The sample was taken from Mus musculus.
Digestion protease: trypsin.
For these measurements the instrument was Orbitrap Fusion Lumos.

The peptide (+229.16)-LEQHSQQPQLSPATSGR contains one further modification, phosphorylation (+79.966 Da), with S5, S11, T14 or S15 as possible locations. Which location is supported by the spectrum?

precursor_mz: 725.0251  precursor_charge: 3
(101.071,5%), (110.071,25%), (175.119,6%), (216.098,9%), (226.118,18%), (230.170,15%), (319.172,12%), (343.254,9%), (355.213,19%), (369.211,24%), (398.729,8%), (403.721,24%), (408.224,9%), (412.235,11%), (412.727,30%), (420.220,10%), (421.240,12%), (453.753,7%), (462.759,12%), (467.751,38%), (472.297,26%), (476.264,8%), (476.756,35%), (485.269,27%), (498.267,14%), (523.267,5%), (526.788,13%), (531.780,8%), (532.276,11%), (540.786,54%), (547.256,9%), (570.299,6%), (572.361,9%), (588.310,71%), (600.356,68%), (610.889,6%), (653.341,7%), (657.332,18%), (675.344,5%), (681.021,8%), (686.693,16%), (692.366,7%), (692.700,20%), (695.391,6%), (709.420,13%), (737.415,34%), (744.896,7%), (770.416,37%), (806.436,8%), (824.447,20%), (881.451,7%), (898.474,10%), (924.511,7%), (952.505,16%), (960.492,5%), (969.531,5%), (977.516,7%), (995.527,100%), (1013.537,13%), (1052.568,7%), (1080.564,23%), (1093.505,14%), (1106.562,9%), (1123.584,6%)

Position of the modification: S11. Written out: (+229.16)-LEQHSQQPQLS(+79.97)PATSGR. Checked against y4 at 420.220 and y6 at 588.310: S11 fits, no fit for T14. Take y3 at 319.172, y4 at 420.220 and y6 at 588.310: this evidence fits S11 and not S15. ion(s): b5²⁺ at 412.727, b6²⁺ at 476.756 and b7²⁺ at 540.786 | fits: S11 | does not fit: S5.

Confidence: 99%
Fragment matches:
101.07  Q immonium
110.07  H immonium
175.12  y1
216.10  internal SQ
226.12  internal QP
230.17  tag ion
319.17  y3
343.25  b1
369.21  b4²⁺
403.72  b5-H2O²⁺
412.73  b5²⁺
420.22  y4
467.75  b6-H2O²⁺
472.30  b2
476.76  b6²⁺
498.27  y10-H3PO4²⁺
531.78  b7-H2O²⁺
532.28  b7-NH3²⁺
540.79  b7²⁺
547.26  y10²⁺
570.30  y6-H2O
572.36  a3
588.31  y6
600.36  b3
653.34  b9²⁺
657.33  y7-H3PO4
692.37  parent-H3PO4³⁺
709.42  a4
737.42  b4
770.42  y8-H3PO4
806.44  b5-H2O
824.45  b5
898.47  y9-H3PO4
924.51  a6
952.51  b6
995.53  y10-H3PO4
1052.57  a7
1080.56  b7
1093.51  y10
1123.58  y11-H3PO4